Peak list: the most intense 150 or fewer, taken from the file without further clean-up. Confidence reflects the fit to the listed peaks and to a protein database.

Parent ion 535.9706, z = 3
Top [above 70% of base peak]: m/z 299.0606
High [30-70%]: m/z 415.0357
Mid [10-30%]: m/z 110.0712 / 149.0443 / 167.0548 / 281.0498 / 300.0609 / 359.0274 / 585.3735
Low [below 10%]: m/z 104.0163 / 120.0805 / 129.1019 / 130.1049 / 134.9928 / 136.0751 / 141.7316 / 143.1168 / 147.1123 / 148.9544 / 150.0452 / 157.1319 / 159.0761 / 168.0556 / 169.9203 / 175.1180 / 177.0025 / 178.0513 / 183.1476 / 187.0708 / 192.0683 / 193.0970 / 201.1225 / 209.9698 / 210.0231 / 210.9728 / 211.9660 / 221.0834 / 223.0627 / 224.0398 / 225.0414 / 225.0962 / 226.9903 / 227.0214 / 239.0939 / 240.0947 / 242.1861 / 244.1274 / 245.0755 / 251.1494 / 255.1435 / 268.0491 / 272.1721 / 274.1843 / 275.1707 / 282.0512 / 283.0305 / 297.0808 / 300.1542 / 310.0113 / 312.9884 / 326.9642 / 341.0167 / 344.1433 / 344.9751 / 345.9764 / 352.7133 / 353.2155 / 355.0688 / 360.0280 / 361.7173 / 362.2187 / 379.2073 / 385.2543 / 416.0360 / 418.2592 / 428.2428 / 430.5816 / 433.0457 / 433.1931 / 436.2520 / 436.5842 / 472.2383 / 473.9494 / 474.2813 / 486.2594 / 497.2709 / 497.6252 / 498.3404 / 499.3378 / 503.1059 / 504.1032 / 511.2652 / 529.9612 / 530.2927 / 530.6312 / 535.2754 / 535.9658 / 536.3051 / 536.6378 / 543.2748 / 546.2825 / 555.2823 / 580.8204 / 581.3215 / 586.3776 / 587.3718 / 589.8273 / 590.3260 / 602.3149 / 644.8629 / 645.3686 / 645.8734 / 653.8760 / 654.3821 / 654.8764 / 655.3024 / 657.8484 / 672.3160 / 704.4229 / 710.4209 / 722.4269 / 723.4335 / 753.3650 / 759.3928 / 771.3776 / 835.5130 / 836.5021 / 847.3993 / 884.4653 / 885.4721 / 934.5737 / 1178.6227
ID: DALKDEVLHSLLPR [secure, 99%]
PTMs: none
Elemental formula: C71H120N20O22
Monoisotopic mass: 1604.8886 Da
Bonds covered: 13 of 13
Annotated peaks:
110.07,imm. H
159.08,a(2)
175.12,y(1)
187.07,b(2)
255.14,y(2)-NH3
272.17,y(2)
300.15,b(3)
344.14,internal DEV
352.71,y(6)-H2O(2+)
353.22,y(6)-H2O(2+) 13C
361.72,y(6)(2+)
362.22,y(6)(2+) 13C
385.25,y(3)
418.26,y(7)(2+)
436.25,y(11)(3+)
436.58,y(11)(3+) 13C
472.24,internal KDEV
473.95,y(12)(3+)
474.28,y(12)(3+) 13C
497.63,y(13)(3+)
498.34,y(4)
511.27,b(9)(2+)
529.96,prec-H2O(3+)
530.29,prec-H2O(3+) 13C
530.63,prec-H2O(3+) 13C2
535.97,prec(3+)
536.31,prec(3+) 13C
536.64,prec(3+) 13C2
543.27,b(5)
580.82,y(10)-H2O(2+)
581.32,y(10)-H2O(2+) 13C
585.37,y(5)
586.38,y(5) 13C
589.83,y(10)(2+)
590.33,y(10)(2+) 13C
602.31,b(11)-H2O(2+)
644.86,y(11)-H2O(2+)
645.37,y(11)-NH3(2+)
645.87,y(11)-NH3(2+) 13C
653.88,y(11)(2+)
654.38,y(11)(2+) 13C
672.32,b(6)
704.42,y(6)-H2O
710.42,y(12)(2+)
722.43,y(6)
723.43,y(6) 13C
771.38,b(7)
835.51,y(7)
884.47,b(8)
885.47,b(8) 13C
934.57,y(8)

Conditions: The digesting enzyme was trypsin. Analysis was carried out on Q Exactive HF.